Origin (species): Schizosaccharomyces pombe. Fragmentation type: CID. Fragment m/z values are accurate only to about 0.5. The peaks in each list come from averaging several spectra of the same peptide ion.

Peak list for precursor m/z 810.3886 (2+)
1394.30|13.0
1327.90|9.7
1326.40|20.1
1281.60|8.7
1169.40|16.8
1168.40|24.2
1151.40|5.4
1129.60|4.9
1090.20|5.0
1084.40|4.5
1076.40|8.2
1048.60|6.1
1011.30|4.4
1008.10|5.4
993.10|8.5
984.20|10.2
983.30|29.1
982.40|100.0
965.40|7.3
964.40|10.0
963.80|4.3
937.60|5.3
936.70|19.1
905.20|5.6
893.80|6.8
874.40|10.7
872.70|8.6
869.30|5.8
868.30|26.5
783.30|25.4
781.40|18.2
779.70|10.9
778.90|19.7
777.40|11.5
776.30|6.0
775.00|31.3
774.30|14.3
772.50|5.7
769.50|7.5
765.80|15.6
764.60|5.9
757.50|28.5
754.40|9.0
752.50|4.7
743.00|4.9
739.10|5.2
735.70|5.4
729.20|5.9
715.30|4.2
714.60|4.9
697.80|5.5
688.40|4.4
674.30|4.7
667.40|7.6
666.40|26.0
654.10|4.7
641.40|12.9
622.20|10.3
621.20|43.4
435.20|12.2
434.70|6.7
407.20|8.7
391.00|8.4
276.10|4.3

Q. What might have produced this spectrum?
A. QPILWNSDFQDEK (confidence 99%)

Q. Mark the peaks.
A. 276.10 y(2), 391.00 y(3), 434.70 y(7) 2+, 435.20 b(4)-NH3, 621.20 b(5)-NH3, 622.20 b(5)-NH3 isotope, 641.40 y(10) 2+, 666.40 y(5), 667.40 y(5) isotope, 697.80 y(11) 2+, 752.50 b(6), 781.40 y(6), 868.30 y(7), 869.30 y(7) isotope, 964.40 y(8)-H2O, 982.40 y(8), 983.30 y(8) isotope, 1084.40 b(9)-NH3, 1151.40 y(9)-NH3, 1168.40 y(9), 1169.40 y(9) isotope, 1281.60 y(10)

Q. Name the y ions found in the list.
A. y2, y3, y5, y6, y7, y8, y9, y10 and y11.

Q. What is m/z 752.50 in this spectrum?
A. The ion b(6) gives the peak at m/z 752.50; it corresponds to the first 6 residues (QPILWN), charge 1+.

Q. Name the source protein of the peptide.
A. Ribosomal lysine N-methyltransferase set10 (set10, O74738), residues 202 to 214.

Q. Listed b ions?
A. b6.